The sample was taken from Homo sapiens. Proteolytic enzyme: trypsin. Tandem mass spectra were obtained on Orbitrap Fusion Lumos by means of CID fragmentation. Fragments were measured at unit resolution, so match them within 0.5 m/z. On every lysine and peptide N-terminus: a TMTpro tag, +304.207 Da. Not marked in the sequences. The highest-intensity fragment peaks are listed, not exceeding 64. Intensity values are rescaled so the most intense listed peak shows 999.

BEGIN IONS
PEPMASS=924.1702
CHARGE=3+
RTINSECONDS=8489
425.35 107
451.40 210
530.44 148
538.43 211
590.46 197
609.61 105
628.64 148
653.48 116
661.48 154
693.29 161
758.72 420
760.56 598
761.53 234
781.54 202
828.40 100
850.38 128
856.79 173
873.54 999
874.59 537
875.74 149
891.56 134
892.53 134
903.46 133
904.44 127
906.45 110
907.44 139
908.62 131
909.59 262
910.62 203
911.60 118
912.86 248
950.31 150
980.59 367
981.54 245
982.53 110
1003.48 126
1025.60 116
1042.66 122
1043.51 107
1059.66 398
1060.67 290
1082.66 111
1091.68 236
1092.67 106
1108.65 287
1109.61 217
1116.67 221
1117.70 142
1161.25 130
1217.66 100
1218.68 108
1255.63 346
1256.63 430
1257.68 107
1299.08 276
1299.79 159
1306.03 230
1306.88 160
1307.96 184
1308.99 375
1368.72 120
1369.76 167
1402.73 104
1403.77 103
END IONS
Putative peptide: LGDAVIWGTGQLFQAQQDLLHR - 99%
Mods: only the fixed ones
Theoretical neutral mass: 2769.4887 Da
Error: +0.0 ppm
Explained intensity: 57%
Bonds covered: 17 of 21
Source protein: Nuclear pore complex protein Nup160 (NUP160, Q12769)
Taxon: Homo sapiens
Measured neutral mass: 2769.489 Da
Identified fragments: 425.35 = y(3); 538.43 = y(4); 653.48 = y(5); 781.54 = y(6); 909.59 = y(7); 980.59 = y(8); 1108.65 = y(9); 1255.63 = y(10); 628.64 = y(10) 2+; 1368.72 = y(11); 856.79 = y(15) 2+; 590.46 = b(3); 661.48 = b(4); 760.56 = b(5); 873.54 = b(6); 1116.67 = b(8); 1217.66 = b(9); 1402.73 = b(11); 758.72 = b(12) 2+; 1299.08 = b(21) 2+; 891.56 = y(7)-H2O; 892.53 = y(7)-NH3; 1059.66 = b(7) or b(17) 2+; 761.53 = b(5) 13C; 874.59 = b(6) 13C; 981.54 = y(8) 13C; 1109.61 = y(9) 13C; 1117.70 = b(8) 13C; 1403.77 = b(11) 13C